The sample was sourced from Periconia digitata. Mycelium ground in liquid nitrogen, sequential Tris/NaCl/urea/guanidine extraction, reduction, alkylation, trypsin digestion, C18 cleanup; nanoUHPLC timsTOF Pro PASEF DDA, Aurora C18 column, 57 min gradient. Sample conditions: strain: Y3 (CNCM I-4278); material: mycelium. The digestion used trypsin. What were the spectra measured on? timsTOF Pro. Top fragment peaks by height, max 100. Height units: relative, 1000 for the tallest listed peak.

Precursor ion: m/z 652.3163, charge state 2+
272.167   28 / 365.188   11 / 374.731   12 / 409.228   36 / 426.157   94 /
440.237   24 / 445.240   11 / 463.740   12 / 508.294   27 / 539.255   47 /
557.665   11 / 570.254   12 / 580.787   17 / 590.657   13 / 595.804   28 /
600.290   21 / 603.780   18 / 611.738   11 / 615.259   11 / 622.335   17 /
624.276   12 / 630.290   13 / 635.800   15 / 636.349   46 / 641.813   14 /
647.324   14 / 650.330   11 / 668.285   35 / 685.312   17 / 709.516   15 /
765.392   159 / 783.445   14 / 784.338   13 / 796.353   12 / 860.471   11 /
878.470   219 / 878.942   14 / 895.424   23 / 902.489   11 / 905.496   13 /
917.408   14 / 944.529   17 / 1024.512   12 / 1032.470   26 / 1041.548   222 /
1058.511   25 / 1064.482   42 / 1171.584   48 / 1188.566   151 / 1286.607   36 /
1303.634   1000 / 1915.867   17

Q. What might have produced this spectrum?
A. DFYLEQVHRP
Estimated confidence: 0.99

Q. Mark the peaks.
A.
272.167 → y2
365.188 → internal-QVH
409.228 → y3
426.157 → b3
508.294 → y4
539.255 → b4
636.349 → y5
668.285 → b5
765.392 → y6
796.353 → b6
860.471 → y7-H2O
878.470 → y7
895.424 → b7
1024.512 → y8-NH3
1032.470 → b8
1041.548 → y8
1171.584 → y9-NH3
1188.566 → b9
1303.634 → p

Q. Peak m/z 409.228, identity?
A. The ion observed at m/z 409.228 is y3. It represents the last 3 residues (HRP), charge 1+.

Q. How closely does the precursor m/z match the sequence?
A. The error is -13.5 ppm relative to the theoretical m/z of 652.3251.